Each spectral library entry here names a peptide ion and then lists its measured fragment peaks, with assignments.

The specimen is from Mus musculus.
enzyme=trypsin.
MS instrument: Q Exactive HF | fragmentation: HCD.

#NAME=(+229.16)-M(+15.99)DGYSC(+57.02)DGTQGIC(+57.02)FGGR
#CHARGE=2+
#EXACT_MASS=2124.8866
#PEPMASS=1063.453
|| mz || Intensity || annotation ||
|| 120.081 || 20 || imm(F) ||
|| 133.043 || 18 || imm(C(cam)) ||
|| 141.223 || 5 ||  ||
|| 158.092 || 20 || y1-NH3+ ||
|| 161.273 || 5 ||  ||
|| 171.077 || 8 ||  ||
|| 173.150 || 6 ||  ||
|| 175.119 || 45 || y1+ ||
|| 177.962 || 4 ||  ||
|| 188.160 || 11 ||  ||
|| 188.683 || 5 ||  ||
|| 201.197 || 5 ||  ||
|| 219.974 || 5 ||  ||
|| 230.170 || 89 || tag ion ||
|| 230.176 || 13 ||  ||
|| 232.141 || 6 || y2+ ||
|| 248.181 || 31 ||  ||
|| 262.836 || 5 ||  ||
|| 272.135 || 7 || y3-NH3+ ||
|| 274.965 || 5 ||  ||
|| 280.111 || 11 ||  ||
|| 280.848 || 5 ||  ||
|| 285.212 || 25 ||  ||
|| 289.162 || 10 || y3+ ||
|| 292.195 || 5 ||  ||
|| 299.171 || 5 || internal QGI ||
|| 301.429 || 42 ||  ||
|| 308.106 || 6 ||  ||
|| 313.207 || 16 ||  ||
|| 314.065 || 5 ||  ||
|| 330.234 || 7 ||  ||
|| 365.128 || 5 || internal C(+57.02)FG ||
|| 374.224 || 21 ||  ||
|| 416.124 || 6 ||  ||
|| 419.203 || 5 || y4-NH3+ ||
|| 428.234 || 73 || b2-CH4SO+ ||
|| 436.230 || 24 || y4+ ||
|| 485.255 || 11 || b3-CH4SO+ ||
|| 488.946 || 5 ||  ||
|| 579.234 || 7 || y5-NH3+ ||
|| 594.308 || 7 ||  ||
|| 596.262 || 21 || y5+ ||
|| 620.323 || 21 ||  ||
|| 643.250 || 5 ||  ||
|| 648.319 || 11 || b4-CH4SO+ ||
|| 661.329 || 8 ||  ||
|| 669.607 || 6 ||  ||
|| 731.560 || 5 ||  ||
|| 735.352 || 8 || b5-CH4SO+ ||
|| 766.364 || 8 || y7+ ||
|| 895.810 || 5 ||  ||
|| 961.485 || 8 ||  ||
|| 1004.623 || 5 ||  ||
|| 1010.407 || 34 || b7-CH4SO+ ||
|| 1031.952 || 6 ||  ||
|| 1034.480 || 5 || y10-H2O+ ||
|| 1052.494 || 100 || y10+ ||
|| 1167.518 || 6 || y11+ ||
|| 1327.548 || 9 || y12+ ||
|| 1520.434 || 6 ||  ||
|| 1634.662 || 26 || y15+ ||
|| 1904.766 || 10 ||  ||
|| 1907.787 || 9 ||  ||
|| 1980.683 || 6 ||  ||
Reliability: 0.99

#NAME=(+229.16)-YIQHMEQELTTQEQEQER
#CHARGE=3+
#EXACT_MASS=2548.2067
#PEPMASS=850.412
|| mz || Intensity || annotation ||
|| 158.092 || 6 || y1-NH3+ ||
|| 175.119 || 29 || y1+ ||
|| 185.092 || 2 ||  ||
|| 193.109 || 2 ||  ||
|| 195.076 || 5 ||  ||
|| 212.103 || 6 || internal TQ-H2O ||
|| 215.139 || 2 || internal LT ||
|| 230.114 || 8 || internal TQ ||
|| 230.170 || 24 || tag ion ||
|| 240.098 || 20 || internal EQ-H2O ||
|| 241.082 || 10 ||  ||
|| 248.181 || 9 ||  ||
|| 249.098 || 2 ||  ||
|| 258.108 || 18 || internal EQ ||
|| 261.090 || 3 || internal ME ||
|| 269.107 || 8 || internal HM ||
|| 269.125 || 3 ||  ||
|| 287.135 || 5 || y2-NH3+ ||
|| 301.426 || 18 ||  ||
|| 304.162 || 6 || y2+ ||
|| 323.908 || 3 ||  ||
|| 351.130 || 2 ||  ||
|| 352.114 || 7 ||  ||
|| 364.227 || 3 ||  ||
|| 365.238 || 10 || a1+ ||
|| 368.157 || 2 || internal QEQ-H2O ||
|| 369.140 || 11 || internal EQE-H2O ||
|| 372.224 || 5 ||  ||
|| 380.138 || 7 ||  ||
|| 386.167 || 6 || internal QEQ ||
|| 386.221 || 26 || b4++ ||
|| 387.151 || 3 || internal EQE ||
|| 389.149 || 3 || internal MEQ ||
|| 393.233 || 28 || b1+ ||
|| 415.193 || 3 || y3-NH3+ ||
|| 432.220 || 15 || y3+ ||
|| 451.741 || 2 || b5++ ||
|| 452.243 || 3 ||  ||
|| 478.323 || 3 || a2+ ||
|| 497.198 || 3 ||  ||
|| 505.317 || 2 ||  ||
|| 506.318 || 39 || b2+ ||
|| 516.262 || 13 || b6++ ||
|| 523.344 || 11 ||  ||
|| 561.263 || 7 || y4+ ||
|| 580.292 || 9 || b7++ ||
|| 606.380 || 13 || a3+ ||
|| 634.376 || 100 || b3+ ||
|| 644.814 || 7 || b8++ ||
|| 672.294 || 3 || y5-NH3+ ||
|| 689.322 || 13 || y5+ ||
|| 723.900 || 3 ||  ||
|| 743.442 || 13 || a4+ ||
|| 771.436 || 29 || b4+ ||
|| 818.363 || 9 || y6+ ||
|| 902.474 || 6 || b5+ ||
|| 929.397 || 6 || y7-NH3+ ||
|| 946.422 || 6 || y7+ ||
|| 1047.469 || 8 || y8+ ||
|| 1148.517 || 15 || y9+ ||
|| 1261.600 || 8 || y10+ ||
|| 1390.637 || 3 || y11+ ||
|| 1391.646 || 6 ||  ||
|| 1519.704 || 2 ||  ||
Reliability: 0.99